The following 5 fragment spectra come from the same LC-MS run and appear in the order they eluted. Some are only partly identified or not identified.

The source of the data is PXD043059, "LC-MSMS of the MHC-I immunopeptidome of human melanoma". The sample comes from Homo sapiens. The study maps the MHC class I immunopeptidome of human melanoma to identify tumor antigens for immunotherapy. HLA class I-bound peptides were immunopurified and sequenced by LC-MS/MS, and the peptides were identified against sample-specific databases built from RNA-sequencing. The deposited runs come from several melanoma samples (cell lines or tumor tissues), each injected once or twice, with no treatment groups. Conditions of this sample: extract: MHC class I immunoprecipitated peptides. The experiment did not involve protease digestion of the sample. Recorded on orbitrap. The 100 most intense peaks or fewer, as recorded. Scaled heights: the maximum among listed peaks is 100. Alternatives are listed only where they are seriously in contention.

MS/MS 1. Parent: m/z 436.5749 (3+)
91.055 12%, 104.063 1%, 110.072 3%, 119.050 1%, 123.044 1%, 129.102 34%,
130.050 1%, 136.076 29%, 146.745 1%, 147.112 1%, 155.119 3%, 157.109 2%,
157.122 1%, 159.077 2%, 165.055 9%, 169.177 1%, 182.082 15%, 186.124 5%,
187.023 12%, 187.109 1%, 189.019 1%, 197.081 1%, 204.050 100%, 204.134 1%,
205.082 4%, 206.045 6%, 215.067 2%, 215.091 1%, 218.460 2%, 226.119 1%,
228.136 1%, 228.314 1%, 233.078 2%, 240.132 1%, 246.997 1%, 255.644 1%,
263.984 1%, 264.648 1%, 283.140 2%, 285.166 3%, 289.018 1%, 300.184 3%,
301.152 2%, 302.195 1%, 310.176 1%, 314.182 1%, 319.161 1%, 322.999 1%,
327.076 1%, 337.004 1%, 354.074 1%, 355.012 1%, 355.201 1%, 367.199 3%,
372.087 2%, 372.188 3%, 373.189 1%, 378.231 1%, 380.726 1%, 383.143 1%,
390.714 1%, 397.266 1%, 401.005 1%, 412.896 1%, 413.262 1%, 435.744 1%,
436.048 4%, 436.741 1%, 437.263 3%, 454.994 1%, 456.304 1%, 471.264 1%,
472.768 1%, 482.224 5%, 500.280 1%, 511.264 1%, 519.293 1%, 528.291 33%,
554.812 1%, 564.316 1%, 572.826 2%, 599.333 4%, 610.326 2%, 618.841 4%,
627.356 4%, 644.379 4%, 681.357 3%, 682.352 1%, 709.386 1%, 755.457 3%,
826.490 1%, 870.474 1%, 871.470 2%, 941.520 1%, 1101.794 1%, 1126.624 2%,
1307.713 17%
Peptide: unknown

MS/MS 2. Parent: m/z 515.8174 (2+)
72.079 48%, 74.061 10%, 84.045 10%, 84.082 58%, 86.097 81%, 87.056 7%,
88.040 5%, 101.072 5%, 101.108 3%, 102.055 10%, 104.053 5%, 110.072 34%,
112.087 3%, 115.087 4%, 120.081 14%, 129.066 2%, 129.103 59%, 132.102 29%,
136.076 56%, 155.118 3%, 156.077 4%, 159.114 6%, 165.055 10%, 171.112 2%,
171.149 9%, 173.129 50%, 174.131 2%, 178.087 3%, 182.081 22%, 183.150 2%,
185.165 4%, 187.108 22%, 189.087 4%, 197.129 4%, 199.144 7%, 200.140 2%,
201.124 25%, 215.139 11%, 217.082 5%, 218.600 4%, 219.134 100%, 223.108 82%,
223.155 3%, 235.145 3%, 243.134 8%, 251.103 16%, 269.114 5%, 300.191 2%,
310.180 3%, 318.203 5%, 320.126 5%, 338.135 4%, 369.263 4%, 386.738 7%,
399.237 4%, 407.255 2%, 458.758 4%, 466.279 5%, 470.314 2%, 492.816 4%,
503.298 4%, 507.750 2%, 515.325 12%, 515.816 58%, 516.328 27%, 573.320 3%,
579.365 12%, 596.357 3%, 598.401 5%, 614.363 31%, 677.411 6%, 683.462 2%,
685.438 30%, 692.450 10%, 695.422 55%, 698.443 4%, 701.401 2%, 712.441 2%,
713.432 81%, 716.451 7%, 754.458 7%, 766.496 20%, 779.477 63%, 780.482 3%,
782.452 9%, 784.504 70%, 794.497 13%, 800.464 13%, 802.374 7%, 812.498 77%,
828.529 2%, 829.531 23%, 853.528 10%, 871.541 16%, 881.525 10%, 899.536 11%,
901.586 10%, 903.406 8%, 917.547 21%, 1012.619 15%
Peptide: ELRSKVVSL (98%)
Fragment annotation: y1 = 132.102 | y2 = 219.134 | y3 = 318.203 | y8 = 901.586 | b2 = 243.134 | b3 = 399.237 | b5 = 614.363 | b6 = 713.432 | b7 = 812.498 | b8 = 899.536 | y2-H2O = 201.124 | y3-H2O = 300.191 | b5-H2O = 596.357 | b6-H2O = 695.422 | b7-H2O = 794.497 | b8-H2O = 881.525 | a1 = 102.055 | a2 = 215.139 | a6 = 685.438 | a7 = 784.504 | a8 = 871.541 | precursor^2 = 515.816 | imm E-H2O = 84.045 | imm K-NH3 = 84.082 | imm L/I = 86.097 | imm K = 101.108 | imm R-NH3 = 112.087

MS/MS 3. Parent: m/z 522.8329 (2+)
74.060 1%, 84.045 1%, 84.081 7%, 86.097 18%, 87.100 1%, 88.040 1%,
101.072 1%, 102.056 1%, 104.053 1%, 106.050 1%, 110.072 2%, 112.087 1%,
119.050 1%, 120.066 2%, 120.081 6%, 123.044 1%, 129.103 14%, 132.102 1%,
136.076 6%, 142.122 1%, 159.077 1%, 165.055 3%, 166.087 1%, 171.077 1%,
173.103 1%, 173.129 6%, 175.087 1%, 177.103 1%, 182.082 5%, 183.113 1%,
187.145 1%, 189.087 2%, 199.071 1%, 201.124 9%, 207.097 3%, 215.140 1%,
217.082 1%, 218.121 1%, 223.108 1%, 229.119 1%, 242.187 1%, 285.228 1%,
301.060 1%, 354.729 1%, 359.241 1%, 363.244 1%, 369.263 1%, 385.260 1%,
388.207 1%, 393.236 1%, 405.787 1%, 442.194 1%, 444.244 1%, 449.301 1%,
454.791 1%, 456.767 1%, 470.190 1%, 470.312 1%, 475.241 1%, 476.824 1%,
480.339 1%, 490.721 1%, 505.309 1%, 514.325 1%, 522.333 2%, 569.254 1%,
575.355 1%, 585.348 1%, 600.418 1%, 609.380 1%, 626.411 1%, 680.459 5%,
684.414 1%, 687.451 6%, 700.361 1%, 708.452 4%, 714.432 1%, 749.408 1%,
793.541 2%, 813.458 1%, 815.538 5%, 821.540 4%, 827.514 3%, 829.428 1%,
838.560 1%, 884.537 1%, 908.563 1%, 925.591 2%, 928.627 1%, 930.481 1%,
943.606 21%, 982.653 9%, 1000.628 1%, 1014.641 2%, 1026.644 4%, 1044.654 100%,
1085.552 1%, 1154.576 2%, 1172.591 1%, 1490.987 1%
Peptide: SLIRRVIST (90%)
Fragment annotation: y1 = 120.066 | y2 = 207.097 | y5 = 575.355 | b2 = 201.124 | b4 = 470.312 | b5 = 626.411 | b6^2 = 363.244 | b7 = 838.560 | b8 = 925.591 | y1-H2O = 102.056 | y2-H2O = 189.087 | y6-NH3 = 714.432 | y7-NH3 = 827.514 | b2-H2O = 183.113 | b5-NH3 = 609.380 | b6-NH3 = 708.452 | b6-NH3^2 = 354.729 | b7-NH3 = 821.540 | b8-NH3 = 908.563 | b8-NH3^2 = 454.791 | a2 = 173.129 | precursor-NH3^2 = 514.325 | precursor = 1044.654 | RVI internal = 369.263 | imm T = 74.060 | imm L/I = 86.097 | imm R-NH3 = 112.087 | imm L/I isotope = 87.100

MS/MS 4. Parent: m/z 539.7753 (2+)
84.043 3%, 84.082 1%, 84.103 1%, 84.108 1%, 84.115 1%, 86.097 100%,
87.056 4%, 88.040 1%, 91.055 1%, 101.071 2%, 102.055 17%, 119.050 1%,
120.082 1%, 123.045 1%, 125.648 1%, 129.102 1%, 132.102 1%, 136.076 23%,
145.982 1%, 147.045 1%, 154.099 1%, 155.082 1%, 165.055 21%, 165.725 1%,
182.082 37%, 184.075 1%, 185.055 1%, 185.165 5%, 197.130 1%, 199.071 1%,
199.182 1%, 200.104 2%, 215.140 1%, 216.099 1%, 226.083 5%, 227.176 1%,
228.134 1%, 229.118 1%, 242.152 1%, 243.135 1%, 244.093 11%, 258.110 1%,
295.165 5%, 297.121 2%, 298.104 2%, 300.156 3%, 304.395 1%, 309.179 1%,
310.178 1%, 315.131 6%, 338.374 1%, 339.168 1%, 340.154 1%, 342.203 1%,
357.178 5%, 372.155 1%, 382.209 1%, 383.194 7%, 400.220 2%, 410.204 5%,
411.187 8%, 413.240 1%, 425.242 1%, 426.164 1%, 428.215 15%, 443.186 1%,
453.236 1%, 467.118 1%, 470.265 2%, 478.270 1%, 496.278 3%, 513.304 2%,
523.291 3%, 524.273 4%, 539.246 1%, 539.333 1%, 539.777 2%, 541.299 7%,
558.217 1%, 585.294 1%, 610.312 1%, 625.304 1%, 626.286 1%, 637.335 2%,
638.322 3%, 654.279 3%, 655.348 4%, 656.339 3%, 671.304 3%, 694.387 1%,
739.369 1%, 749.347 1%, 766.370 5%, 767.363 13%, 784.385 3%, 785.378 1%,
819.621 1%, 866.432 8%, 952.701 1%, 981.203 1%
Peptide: unidentified

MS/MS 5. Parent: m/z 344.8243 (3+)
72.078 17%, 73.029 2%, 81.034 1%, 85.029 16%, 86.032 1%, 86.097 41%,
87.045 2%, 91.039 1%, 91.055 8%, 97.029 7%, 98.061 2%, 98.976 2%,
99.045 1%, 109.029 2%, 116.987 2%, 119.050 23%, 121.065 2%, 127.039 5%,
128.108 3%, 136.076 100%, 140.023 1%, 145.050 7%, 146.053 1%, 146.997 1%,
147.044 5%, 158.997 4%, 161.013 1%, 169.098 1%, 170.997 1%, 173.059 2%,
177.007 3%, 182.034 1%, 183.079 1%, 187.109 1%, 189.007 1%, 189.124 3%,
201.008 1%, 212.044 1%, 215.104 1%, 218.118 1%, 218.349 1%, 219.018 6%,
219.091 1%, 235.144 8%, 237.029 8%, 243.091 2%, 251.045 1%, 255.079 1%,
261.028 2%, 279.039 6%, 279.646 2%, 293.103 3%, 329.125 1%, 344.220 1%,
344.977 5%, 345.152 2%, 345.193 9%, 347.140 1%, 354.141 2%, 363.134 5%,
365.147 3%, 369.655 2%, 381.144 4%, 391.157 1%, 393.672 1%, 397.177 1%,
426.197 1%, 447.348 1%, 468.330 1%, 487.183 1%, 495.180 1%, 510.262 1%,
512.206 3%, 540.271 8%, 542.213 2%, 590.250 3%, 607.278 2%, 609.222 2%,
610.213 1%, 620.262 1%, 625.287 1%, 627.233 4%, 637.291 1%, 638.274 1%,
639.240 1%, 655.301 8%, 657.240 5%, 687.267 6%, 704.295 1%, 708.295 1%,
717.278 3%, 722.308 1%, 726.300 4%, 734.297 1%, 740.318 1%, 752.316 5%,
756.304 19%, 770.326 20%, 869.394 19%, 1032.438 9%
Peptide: no peptide assigned